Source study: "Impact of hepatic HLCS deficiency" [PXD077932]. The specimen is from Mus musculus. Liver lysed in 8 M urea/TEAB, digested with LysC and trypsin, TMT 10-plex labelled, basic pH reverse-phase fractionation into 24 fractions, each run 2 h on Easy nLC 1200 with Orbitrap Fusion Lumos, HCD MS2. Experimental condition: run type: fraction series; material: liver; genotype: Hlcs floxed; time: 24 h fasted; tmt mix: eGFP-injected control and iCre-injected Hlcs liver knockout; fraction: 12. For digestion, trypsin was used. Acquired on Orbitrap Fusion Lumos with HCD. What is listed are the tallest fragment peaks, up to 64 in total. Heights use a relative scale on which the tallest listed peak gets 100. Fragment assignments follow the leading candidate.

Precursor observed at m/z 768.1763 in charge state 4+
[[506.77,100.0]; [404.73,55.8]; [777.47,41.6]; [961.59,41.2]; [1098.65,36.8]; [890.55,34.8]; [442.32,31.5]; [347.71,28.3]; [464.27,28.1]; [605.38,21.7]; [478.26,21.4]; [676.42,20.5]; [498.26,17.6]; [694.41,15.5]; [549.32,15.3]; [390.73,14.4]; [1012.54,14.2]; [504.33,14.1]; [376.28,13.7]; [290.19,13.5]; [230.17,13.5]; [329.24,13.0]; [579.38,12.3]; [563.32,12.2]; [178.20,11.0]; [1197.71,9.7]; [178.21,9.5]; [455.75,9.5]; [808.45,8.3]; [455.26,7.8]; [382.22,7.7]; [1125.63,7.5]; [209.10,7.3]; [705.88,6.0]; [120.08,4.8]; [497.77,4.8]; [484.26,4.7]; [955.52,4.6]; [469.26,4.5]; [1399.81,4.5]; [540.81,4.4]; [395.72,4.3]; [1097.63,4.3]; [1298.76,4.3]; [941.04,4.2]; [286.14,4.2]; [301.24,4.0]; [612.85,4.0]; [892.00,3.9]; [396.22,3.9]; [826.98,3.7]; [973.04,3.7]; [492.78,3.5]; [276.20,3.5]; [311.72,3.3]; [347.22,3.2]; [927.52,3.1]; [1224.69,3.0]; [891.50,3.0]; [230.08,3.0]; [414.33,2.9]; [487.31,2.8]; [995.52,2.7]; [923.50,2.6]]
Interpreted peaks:
- 120.08: imm. F
- 209.10: internal-HA
- 230.08: internal-DN
- 230.17: tag ion
- 286.14: internal-VEG
- 290.19: b_3 2+
- 301.24: a_1
- 329.24: b_1
- 347.71: b_4 2+
- 376.28: y_1
- 395.72: b_5-H2O 2+
- 396.22: b_5-NH3 2+
- 404.73: b_5 2+
- 414.33: a_2
- 442.32: b_2
- 469.26: b_6-H2O 2+
- 478.26: b_6 2+
- 487.31: y_2-NH3
- 497.77: b_7-H2O 2+
- 498.26: b_7-NH3 2+
- 504.33: y_2
- 506.77: b_7 2+
- 563.32: b_8 2+
- 579.38: b_3
- 605.38: y_3
- 612.85: b_9 2+
- 676.42: y_4
- 694.41: b_4
- 705.88: b_11 2+
- 777.47: y_5
- 808.45: b_5
- 890.55: y_6
- 891.50: y_15-CH4SO 2+
- 892.00: y_15-CH4SO 2+ iso1
- 923.50: y_15 2+
- 927.52: a_6
- 941.04: y_16-CH4SO 2+
- 955.52: b_6
- 961.59: y_7
- 973.04: y_16 2+
- 995.52: b_7-NH3
- 1012.54: b_7
- 1097.63: a_8
- 1098.65: y_8
- 1125.63: b_8
- 1197.71: y_9
- 1224.69: b_9
- 1298.76: y_10
- 1399.81: y_11
Sequence: [TMT6plex]-VIHDNFGIVEGLM[Oxidation]TTVHAITATQK[TMT6plex] (99%)
Modified residues: a TMT 6/10/11-plex tag on the N-terminus, oxidation on M13 and a TMT 6/10/11-plex tag on K24 | Error: +0.9 ppm | Intensity explained: 84% | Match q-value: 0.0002 | Measured neutral mass: 3068.676 Da | Residues the ladder does not order: E10-G11, L12-M13